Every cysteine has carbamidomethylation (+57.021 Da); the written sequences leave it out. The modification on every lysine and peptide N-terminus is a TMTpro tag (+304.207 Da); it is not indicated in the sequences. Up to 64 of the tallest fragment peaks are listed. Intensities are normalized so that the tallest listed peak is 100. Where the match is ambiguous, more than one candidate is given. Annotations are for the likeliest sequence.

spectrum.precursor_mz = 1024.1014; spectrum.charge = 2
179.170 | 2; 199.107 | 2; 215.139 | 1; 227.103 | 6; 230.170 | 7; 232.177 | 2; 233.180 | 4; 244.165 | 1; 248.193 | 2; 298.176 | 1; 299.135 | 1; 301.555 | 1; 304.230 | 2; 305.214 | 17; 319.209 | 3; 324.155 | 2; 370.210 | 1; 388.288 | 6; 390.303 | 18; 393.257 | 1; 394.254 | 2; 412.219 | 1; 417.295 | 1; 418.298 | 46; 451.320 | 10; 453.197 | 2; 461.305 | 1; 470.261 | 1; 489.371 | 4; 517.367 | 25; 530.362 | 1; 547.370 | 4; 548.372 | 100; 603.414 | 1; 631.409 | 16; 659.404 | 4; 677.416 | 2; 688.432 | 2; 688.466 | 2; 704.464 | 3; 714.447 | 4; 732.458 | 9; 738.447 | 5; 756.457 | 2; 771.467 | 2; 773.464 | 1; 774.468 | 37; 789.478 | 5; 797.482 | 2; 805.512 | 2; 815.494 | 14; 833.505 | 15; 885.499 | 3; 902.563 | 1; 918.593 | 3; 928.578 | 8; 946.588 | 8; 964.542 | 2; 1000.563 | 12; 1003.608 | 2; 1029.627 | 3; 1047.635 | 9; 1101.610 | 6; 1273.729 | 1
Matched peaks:
int(TP): 199.107
int(TI): 215.139
int(PE): 227.103
whole tag: 305.214
int(PEP): 324.155
a1: 390.303
b1: 418.298
y1: 451.320
int(PEPE): 453.197
a2: 489.371
b2: 517.367
y2-H2O: 530.362
y2: 548.372
a3: 603.414
b3: 631.409
y3-H2O: 659.404
y3: 677.416
a4: 704.464
b4-H2O: 714.447
b4: 732.458
y4-H2O: 756.457
y4: 774.468
a5: 805.512
b5-H2O: 815.494
b5: 833.505
y5-H2O: 885.499
a6: 918.593
b6-H2O: 928.578
b6: 946.588
y6: 1000.563
b7-H2O: 1029.627
b7: 1047.635
y7: 1101.610
b9: 1273.729
Best candidate: LVNTTITPEPEPK
Match confidence: 0.99
PTMs: only the fixed ones
Molecular formula: C80[13C]14H157N17[15N]4O28
Theoretical neutral mass: 2046.1858 Da
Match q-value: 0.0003
Protein's organism: Rattus norvegicus
Measured neutral mass: 2046.188 Da

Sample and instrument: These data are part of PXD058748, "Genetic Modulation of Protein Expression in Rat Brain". Sample organism: Rattus norvegicus. Conditions of this sample: material: whole brain. The digestion used trypsin. MS2 spectra: HCD, acquired on Orbitrap Fusion.